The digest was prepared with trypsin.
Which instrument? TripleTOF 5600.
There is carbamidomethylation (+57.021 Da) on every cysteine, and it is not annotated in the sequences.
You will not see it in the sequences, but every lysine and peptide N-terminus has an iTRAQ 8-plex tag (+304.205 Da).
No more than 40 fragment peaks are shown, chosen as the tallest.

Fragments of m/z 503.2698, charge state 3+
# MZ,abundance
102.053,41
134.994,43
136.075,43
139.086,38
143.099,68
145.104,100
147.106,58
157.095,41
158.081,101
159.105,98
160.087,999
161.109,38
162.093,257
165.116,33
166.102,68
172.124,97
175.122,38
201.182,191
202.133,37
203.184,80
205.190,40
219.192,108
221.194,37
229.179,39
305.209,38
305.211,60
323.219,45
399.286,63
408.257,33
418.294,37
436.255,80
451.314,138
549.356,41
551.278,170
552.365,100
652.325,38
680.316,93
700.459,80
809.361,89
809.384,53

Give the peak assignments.
451.31 is y1, 552.37 is y2, 436.26 is b1, 551.28 is b2, 680.32 is b3, 809.36 is b4, 408.26 is a1, 652.33 is a3, 102.05 is Imm-E, 305.21 is tag ion

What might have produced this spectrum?
1. MDEEFTK (confidence 90%)

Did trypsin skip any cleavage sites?
No missed sites.

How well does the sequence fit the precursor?
Theory gives m/z 503.2689; the error is then +1.7 ppm.